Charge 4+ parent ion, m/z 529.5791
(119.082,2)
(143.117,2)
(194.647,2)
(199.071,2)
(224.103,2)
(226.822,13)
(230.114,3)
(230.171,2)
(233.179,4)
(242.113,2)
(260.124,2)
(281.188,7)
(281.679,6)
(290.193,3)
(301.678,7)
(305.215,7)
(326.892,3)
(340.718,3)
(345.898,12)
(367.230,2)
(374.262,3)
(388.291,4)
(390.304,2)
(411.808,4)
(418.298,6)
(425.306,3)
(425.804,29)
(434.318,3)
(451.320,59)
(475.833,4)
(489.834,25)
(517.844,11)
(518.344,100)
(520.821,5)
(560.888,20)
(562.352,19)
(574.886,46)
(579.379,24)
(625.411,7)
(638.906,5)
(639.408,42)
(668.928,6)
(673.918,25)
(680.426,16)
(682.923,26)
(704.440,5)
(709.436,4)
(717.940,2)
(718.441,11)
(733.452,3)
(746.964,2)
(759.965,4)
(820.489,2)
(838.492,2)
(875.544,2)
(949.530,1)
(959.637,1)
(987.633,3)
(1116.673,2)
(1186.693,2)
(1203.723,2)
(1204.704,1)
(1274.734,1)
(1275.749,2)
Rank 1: (tmtpro)-LK(tmtpro)QGIESATQK(tmtpro) 0.99
Elemental formula: C75[13C]21H166N18[15N]6O27 | Calculated mass: 2114.2881 Da | Bond coverage: 10 of 10 | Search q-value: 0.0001 | Observed mass: 2114.287 Da
Assignments:
m/z 230.114: int(TQ)
m/z 242.113: int(SAT-H2O)
m/z 260.124: int(SAT)
m/z 281.679: y2-NH3++
m/z 290.193: y2++
m/z 305.215: cleaved tag
m/z 340.718: y3++
m/z 367.230: y4-H2O++
m/z 390.304: a1+
m/z 418.298: b1+
m/z 425.804: b2++
m/z 451.320: y1+
m/z 489.834: b3++
m/z 518.344: b4++
m/z 562.352: y2-NH3+
m/z 574.886: b5++
m/z 579.379: y2+
m/z 639.408: b6++
m/z 673.918: b7-H2O++
m/z 680.426: y3+
m/z 682.923: b7++
m/z 709.436: b8-H2O++
m/z 718.441: b8++
m/z 733.452: y4-H2O+
m/z 759.965: b9-H2O++
m/z 820.489: y5-H2O+
m/z 838.492: y5+
m/z 949.530: y6-H2O+

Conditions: The sample was digested using trypsin. The measurements were made on Orbitrap Fusion Lumos.